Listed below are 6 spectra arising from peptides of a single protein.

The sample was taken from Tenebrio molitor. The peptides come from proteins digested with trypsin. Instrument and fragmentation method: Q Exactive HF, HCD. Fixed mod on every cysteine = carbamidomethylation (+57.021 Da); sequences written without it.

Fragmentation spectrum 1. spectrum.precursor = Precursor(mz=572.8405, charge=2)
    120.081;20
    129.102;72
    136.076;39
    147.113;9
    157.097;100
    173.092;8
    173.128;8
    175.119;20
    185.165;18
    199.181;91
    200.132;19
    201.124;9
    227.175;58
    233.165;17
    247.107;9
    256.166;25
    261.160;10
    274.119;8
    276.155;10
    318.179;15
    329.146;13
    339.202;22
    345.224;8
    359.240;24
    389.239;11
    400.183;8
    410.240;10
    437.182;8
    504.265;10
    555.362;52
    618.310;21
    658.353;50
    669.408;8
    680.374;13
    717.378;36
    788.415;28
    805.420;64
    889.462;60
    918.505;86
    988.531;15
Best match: LILFSPDALR (confident)
Interpreted peaks: y1 175.119; y3 359.240; y6 658.353; y7 805.420; y8 918.505; b2 227.175; a2 199.181; imm(F) 120.081

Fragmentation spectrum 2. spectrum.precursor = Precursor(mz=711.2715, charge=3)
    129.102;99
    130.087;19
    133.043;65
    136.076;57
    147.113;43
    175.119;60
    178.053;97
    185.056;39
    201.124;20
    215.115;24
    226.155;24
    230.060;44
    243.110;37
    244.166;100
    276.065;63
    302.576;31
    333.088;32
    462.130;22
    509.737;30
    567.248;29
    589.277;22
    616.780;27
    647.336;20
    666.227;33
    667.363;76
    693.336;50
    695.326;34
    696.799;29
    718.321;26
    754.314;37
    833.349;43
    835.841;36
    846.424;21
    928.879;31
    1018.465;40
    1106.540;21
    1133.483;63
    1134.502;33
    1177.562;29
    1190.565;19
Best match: CDGEYDCVDGKDEQGCPK (confident)
Interpreted peaks: y1 147.113; y2 244.166; y5 589.277; y6 718.321; y7 833.349; y9 1018.465; y9^2 509.737; y10 1133.483; y10^2 567.248; y11^2 616.780; y12^2 696.799; y13^2 754.314; y14^2 835.841; y16^2 928.879; b2 276.065; b3 333.088; b4 462.130; y1-H2O 129.102; y1-NH3 130.087; y2-H2O 226.155; a1 133.043; imm(Y) 136.076

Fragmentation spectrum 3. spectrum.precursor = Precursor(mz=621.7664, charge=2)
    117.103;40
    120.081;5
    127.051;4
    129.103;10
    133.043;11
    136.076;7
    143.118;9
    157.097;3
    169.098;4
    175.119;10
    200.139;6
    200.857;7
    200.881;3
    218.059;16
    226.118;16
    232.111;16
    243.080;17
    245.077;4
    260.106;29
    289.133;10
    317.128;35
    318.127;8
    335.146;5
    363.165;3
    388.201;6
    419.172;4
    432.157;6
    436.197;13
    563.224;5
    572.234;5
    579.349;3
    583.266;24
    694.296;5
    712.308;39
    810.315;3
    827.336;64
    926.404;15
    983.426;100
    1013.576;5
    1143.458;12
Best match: VCGVDEFTCR (confident)
Interpreted peaks: y1 175.119; y2 335.146; y3 436.197; y4 583.266; y5 712.308; y6 827.336; y7 926.404; y8 983.426; y9 1143.458; y9^2 572.234; b2 260.106; b3 317.128; y2-NH3 318.127; y3-NH3 419.172; y5-H2O 694.296; y6-NH3 810.315; y9-H2O^2 563.224; a2 232.111; a3 289.133; GV-CO internal 129.103; GV internal 157.097; CG internal 218.059; DE internal 245.077; CGVD internal 432.157; imm(F) 120.081; imm(C(cam)) 133.043

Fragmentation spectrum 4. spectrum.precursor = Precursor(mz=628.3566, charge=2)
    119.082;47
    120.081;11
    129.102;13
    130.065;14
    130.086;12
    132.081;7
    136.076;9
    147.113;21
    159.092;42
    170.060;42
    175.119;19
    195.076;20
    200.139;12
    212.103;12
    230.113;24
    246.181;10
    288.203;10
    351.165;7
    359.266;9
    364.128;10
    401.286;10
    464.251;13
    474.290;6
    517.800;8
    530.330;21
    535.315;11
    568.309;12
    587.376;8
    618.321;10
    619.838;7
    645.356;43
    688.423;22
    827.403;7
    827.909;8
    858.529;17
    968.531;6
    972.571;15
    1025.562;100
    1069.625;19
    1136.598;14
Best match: WPNGLTLDLVK (confident)
Interpreted peaks: y1 147.113; y2 246.181; y3 359.266; y4 474.290; y5 587.376; y6 688.423; y8 858.529; y9 972.571; y10 1069.625; y10^2 535.315; y1-H2O 129.102; y1-NH3 130.086; parent-NH3^2 619.838; imm(W) 159.092

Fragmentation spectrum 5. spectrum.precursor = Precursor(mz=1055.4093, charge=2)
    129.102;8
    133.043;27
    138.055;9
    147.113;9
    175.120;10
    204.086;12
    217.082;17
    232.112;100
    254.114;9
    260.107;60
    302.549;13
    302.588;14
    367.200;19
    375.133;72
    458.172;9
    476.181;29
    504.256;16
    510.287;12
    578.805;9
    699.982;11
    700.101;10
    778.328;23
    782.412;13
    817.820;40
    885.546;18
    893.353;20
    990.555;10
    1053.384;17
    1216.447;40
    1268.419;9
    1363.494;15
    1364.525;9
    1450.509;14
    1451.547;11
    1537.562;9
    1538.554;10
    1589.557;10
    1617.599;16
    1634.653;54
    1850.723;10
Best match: CVDTPSSFYCDCNHGYK (confident)
Interpreted peaks: y1 147.113; y3 367.200; y4 504.256; y6 778.328; y7 893.353; y8 1053.384; y9 1216.447; y12 1537.562; y13 1634.653; y13^2 817.820; y15 1850.723; b2 260.107; b3 375.133; b4 476.181; y1-H2O 129.102; y13-NH3 1617.599; b4-H2O 458.172; a1 133.043; a2 232.112; DT internal 217.082; y12 13C 1538.554

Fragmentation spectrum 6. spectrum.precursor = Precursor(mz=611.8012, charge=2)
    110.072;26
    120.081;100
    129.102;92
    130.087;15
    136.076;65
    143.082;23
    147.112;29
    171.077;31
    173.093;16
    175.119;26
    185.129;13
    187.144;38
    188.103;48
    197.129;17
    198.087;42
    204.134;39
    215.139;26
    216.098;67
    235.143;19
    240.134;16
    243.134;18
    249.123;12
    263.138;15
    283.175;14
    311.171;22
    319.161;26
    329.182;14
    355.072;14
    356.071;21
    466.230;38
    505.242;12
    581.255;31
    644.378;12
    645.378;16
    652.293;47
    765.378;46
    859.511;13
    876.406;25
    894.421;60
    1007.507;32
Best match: NTIELADFDGK (confident)
Interpreted peaks: y1 147.112; y2 204.134; y3 319.161; y4 466.230; y5 581.255; y6 652.293; y7 765.378; y8 894.421; y9 1007.507; b2 216.098; b3 329.182; y1-H2O 129.102; y1-NH3 130.087; y8-H2O 876.406; b2-H2O 198.087; b3-H2O 311.171; a2 188.103; LA internal 185.129; TI-CO internal 187.144; TI-H2O internal 197.129; TI internal 215.139; IE internal 243.134; imm(F) 120.081

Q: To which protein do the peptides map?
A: PH domain-containing protein (GEV33_004640, A0A8J6HR49).

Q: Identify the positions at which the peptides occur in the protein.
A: VCGVDEFTCR (68-77), CDGEYDCVDGKDEQGCPK (168-185), CVDTPSSFYCDCNHGYK (329-345), NTIELADFDGK (494-504), WPNGLTLDLVK (560-570), LILFSPDALR (595-604).

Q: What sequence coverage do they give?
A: 8% coverage, from 77 of 995 residues.